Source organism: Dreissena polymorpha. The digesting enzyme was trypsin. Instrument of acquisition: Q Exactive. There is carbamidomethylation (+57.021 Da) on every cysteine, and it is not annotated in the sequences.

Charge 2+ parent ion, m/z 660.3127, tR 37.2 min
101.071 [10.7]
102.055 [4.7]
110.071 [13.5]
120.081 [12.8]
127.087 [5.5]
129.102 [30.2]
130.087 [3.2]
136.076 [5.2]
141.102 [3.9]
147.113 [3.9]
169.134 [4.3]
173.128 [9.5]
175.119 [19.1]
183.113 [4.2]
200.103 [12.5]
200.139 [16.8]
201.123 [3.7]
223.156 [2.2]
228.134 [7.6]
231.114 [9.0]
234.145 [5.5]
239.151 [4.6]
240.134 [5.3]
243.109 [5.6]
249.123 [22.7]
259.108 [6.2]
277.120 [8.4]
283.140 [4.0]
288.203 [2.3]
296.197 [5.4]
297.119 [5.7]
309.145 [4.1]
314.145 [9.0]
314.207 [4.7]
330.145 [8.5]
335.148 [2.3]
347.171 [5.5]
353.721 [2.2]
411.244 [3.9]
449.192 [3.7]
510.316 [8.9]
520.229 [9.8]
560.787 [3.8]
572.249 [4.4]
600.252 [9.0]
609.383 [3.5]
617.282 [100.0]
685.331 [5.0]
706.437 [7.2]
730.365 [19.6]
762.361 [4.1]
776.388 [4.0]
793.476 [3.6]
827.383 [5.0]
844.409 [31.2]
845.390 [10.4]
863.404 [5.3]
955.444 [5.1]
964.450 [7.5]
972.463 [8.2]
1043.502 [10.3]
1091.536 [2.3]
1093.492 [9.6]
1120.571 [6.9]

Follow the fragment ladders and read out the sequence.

At charge 2+, a precursor m/z of 660.3127 gives a neutral mass of 1318.611 Da.

y ladder as read from the C-terminus, with water plus a proton (19.018) as the base:
y1 175.119: +156.101 = R
y2 335.148: +160.029 = C(+57.02)
y3 449.192: +114.044 = N
y4 520.229: +71.037 = A
y5 617.282: +97.053 = P
y6 730.365: +113.083 = L/I
y7 844.409: +114.044 = N
y8 972.463: +128.054 = Q
y9 1043.502: +71.039 = A
Gap between the last y ion and the whole peptide (MH+): 276.12 = possibly E + F

That gives <gap 276.12>AQNLPANCR; these steps do not settle the rest. Leu and Ile weigh the same, so both are written L.

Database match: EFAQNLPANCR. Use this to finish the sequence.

EF weighs 276.111, for the gap of 276.12.
The whole peptide comes to 1318.609 Da, against 1318.611 measured.

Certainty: confident
Identified fragments: y1+ 175.119, y2+ 335.148, y3+ 449.192, y4+ 520.229, y5+ 617.282, y5++ 309.145, y6+ 730.365, y7+ 844.409, y8+ 972.463, y9+ 1043.502, b2+ 277.120, y5-NH3+ 600.252, y7-NH3+ 827.383, y8-NH3+ 955.444, b2-H2O+ 259.108, b3-H2O+ 330.145, b5-H2O+ 572.249, b6-H2O+ 685.331, a1+ 102.055, a2+ 249.123, internal AQ 200.103, internal QN 243.109, internal PAN 283.140, internal AQN 314.145, internal FAQ 347.171, immonium Q 101.071, immonium F 120.081
Probably co-isolated: NIETTELCGGAR (2+), giving b2+ 228.134, y7+ 762.361, y8+ 863.404, y9+ 964.450, y10+ 1093.492